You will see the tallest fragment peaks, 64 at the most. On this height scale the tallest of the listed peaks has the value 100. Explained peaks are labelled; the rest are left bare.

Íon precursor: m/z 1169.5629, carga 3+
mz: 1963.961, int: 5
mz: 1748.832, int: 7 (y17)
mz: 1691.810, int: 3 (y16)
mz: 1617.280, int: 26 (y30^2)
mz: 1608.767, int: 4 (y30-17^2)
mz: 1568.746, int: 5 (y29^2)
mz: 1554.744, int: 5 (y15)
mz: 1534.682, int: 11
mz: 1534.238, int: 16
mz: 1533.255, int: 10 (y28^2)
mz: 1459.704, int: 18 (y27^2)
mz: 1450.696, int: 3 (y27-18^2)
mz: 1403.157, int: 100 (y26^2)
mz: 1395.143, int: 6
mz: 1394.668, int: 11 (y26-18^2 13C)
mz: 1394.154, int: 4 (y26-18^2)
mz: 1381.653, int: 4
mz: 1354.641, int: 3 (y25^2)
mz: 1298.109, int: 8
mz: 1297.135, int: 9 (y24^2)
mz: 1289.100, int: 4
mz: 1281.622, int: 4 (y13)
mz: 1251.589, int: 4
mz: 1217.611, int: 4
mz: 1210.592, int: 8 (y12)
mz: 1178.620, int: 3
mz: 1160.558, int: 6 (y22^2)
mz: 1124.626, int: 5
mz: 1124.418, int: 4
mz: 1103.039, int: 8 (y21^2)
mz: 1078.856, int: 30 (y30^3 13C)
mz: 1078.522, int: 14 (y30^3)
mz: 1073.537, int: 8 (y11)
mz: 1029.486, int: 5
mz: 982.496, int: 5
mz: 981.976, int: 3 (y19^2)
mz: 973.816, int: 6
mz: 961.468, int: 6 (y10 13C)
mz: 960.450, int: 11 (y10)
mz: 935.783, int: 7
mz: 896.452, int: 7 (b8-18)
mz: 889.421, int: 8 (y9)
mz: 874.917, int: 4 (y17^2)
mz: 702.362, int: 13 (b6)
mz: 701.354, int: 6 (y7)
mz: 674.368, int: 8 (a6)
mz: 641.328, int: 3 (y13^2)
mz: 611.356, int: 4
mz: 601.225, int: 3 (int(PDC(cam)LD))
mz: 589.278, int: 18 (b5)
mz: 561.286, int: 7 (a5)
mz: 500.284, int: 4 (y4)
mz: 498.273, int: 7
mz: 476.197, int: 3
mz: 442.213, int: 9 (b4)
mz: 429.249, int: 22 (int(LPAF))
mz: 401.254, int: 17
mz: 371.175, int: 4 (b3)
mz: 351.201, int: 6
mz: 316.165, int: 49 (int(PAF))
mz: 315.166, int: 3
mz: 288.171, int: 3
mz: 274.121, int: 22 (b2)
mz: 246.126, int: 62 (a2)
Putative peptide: C(cam)LPAFLPDC(cam)LDLETLGHC(cam)LAHLAGMGGSPVER
Match confidence: 99%
Alternatives: none
PTMs: carbamidomethylation on C1, carbamidomethylation on C9 and carbamidomethylation on C18; Chemical formula: C151H240N42O46S4; Precursor error: +1.5 ppm; Intensity explained: 80%; Bonds covered: 20 of 31; From protein: E3 ubiquitin-protein ligase RNF213 (RNF213, Q63HN8); Organism: Homo sapiens; Neutral mass: 3505.667 Da; Order taken from the database: C1-L2, C9-L10, L12-E13, T14-L15, C18-L19, G24-M25, G26-S28, P29-R32

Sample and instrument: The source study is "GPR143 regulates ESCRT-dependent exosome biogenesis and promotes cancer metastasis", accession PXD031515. The specimen is from Homo sapiens. The experiment used Q Exactive as its mass spectrometer.